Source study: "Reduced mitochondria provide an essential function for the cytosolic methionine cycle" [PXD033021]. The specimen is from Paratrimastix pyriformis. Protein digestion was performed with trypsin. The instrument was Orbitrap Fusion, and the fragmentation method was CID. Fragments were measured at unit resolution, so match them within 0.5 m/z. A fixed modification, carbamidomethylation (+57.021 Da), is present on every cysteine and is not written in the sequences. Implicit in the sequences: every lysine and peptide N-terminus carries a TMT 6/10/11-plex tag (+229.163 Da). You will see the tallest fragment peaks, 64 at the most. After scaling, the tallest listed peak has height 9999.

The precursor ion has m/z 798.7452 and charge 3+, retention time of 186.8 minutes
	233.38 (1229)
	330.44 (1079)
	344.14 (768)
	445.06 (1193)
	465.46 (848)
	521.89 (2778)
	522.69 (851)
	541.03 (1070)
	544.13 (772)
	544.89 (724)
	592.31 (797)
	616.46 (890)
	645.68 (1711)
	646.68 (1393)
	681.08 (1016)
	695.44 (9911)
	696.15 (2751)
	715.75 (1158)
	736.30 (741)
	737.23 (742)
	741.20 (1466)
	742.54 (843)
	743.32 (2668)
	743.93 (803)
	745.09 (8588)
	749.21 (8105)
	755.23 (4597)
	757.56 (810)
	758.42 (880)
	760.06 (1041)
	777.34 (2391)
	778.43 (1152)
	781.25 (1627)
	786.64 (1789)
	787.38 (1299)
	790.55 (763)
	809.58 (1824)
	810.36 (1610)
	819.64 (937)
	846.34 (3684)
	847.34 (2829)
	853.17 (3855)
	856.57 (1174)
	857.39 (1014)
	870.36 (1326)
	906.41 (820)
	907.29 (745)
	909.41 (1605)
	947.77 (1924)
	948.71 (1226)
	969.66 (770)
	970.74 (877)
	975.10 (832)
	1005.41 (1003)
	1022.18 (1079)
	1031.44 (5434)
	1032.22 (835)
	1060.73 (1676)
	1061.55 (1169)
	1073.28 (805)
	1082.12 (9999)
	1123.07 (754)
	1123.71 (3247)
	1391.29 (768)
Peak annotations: y2 +TL at 233.38, y7 at 777.34, y8 +E at 906.41, y9 +V at 1005.41, b4 at 616.46, b6 +MV at 846.34, b8 +TL at 1060.73, b11^2+ +DDV at 695.44, b12^2+ +V at 745.09, b13^2+ +E at 809.58, b14^2+ +S at 853.17, b17^2+ +ENL at 1031.44, b17-H2O^2+ at 1022.18, b19-H2O^2+ at 1123.07, y7 iso1 at 778.43, b8 iso1 at 1061.55
Proposed peptide: SLADMVTLDDVVESENLTTL (high, 90%)
Mods: only the fixed ones
Molecular formula: C99[13C]4H173N22[15N]O39S
Theoretical neutral mass: 2393.2086 Da
Mass error: +2.1 ppm
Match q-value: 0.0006
From protein: V-type proton ATPase subunit C (PAPYR_2569, A0ABQ8USQ3)
Protein positions: 158-177
Taxon: Paratrimastix pyriformis
Observed mass: 2393.214 Da
Peptide ends: one end was not made by the enzyme